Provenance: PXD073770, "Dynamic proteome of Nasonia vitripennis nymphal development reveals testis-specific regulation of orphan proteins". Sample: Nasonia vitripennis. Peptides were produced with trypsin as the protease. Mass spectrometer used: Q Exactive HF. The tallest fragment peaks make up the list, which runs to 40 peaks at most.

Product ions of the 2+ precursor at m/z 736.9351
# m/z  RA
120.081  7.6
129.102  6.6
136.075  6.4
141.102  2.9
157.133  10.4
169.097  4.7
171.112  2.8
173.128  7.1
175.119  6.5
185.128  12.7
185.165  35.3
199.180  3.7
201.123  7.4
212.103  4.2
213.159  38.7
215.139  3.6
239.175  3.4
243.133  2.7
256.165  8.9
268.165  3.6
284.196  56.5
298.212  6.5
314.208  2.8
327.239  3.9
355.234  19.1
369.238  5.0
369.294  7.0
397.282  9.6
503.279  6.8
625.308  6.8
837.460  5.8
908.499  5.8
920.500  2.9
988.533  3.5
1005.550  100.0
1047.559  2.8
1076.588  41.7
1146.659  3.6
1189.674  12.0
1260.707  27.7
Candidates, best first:
  VIAIAPAVLTWYR (0.99)
Modified residues: none
Molecular formula: C72H113N17O16
Calculated mass: 1471.8551 Da
Precursor mass error: +0.4 ppm
Fragment ions: 136.08 immonium Y; 141.10 AP-CO internal; 157.13 IA-CO internal; 169.10 AP internal; 171.11 AV internal; 175.12 y(1); 185.13 IA internal; 185.17 a(2); 213.16 b(2); 215.14 LT internal; 256.17 AIA internal; 268.17 PAV internal; 284.20 b(3); 298.21 IAI internal; 314.21 VLT internal; 397.28 b(4); 503.28 y(8)²⁺; 625.31 y(4); 837.46 y(6); 908.50 y(7); 1005.55 y(8); 1076.59 y(9); 1189.67 y(10); 1260.71 y(11)